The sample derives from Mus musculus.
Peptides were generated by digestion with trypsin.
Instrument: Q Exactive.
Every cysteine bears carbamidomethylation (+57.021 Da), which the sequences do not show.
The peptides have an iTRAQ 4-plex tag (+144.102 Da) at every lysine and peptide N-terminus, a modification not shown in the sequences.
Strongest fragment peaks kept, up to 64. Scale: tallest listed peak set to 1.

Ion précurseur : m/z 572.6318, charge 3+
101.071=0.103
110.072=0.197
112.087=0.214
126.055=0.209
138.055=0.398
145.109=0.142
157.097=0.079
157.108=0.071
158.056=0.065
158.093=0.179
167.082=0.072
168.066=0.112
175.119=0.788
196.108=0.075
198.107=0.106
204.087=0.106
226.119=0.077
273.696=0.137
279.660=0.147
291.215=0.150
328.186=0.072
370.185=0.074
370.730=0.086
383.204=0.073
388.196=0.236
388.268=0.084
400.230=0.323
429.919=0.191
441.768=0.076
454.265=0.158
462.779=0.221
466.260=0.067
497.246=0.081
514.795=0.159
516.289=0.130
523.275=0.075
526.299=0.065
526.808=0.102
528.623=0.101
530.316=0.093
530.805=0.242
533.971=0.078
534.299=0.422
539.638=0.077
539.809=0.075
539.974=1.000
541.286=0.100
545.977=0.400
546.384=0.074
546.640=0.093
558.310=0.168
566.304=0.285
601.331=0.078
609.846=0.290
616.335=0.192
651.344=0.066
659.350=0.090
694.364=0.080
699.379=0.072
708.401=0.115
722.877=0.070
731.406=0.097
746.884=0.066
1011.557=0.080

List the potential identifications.
RQEPLRQPS[Phospho]PQR [99%]

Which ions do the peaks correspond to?
y1 (175.119), y3 (400.230), b3 (558.310), b3^2 (279.660), b4^2 (328.186), b6^2 (462.779), b7^2 (526.808), y1-H2O (157.108), y1-NH3 (158.093), y3-NH3 (383.204), y5-H3PO4 (566.304), y6-H3PO4 (694.364), y9-H3PO4^2 (530.805), y11-H3PO4^2 (659.350), b3-NH3 (541.286), b6-NH3^2 (454.265), b9-H3PO4^2 (609.846), a3 (530.316), precursor-H3PO4^3 (539.974), internal-QP (226.119), Imm-Q (101.071), Imm-R-NH3 (112.087), intact tag (145.109)

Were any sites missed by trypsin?
Missed cleavages: 2; C-terminal to R1 and R6.

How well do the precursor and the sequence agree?
We calculate m/z 572.6323, so the error is -0.8 ppm.

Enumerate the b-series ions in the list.
b3, b4, b6 and b7.

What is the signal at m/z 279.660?
Identity of m/z 279.660: b3^2 - the first 3 residues (RQE), charge 2+.